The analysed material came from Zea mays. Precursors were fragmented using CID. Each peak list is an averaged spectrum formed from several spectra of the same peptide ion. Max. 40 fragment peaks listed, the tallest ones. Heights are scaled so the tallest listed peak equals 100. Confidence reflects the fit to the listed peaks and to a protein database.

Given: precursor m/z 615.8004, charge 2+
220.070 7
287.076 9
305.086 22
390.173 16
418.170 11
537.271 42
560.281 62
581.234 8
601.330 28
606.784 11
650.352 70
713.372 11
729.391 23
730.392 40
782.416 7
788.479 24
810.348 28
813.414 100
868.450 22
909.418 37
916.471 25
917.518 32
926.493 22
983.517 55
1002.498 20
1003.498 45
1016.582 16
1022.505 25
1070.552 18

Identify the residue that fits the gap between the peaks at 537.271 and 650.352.
For a gap of 113.081, the match is leucine or isoleucine (L/I), with residue mass 113.084.

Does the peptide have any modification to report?
Yes. To be listed: carbamidomethylation on C1.

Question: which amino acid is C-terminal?
The residue is arginine (R).

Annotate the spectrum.
y4 at 537.271, y5 +L at 650.352, y6 +Y at 813.414, y7 +L at 926.493, y8 +G at 983.517, y9 +S at 1070.552, b3 +C(cam)SG at 305.086, b4 +L at 418.170, b5 +Y at 581.234, b3-H2O at 287.076, a2 at 220.070, a4 at 390.173, parent-H2O++ at 606.784

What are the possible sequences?
C(cam)SGLYLSQFR
Match probability: 99%

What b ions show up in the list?
b3, b4 and b5.

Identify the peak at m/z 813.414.
Peak at m/z 813.414, assigned y6: the last 6 residues (YLSQFR), charge 1+.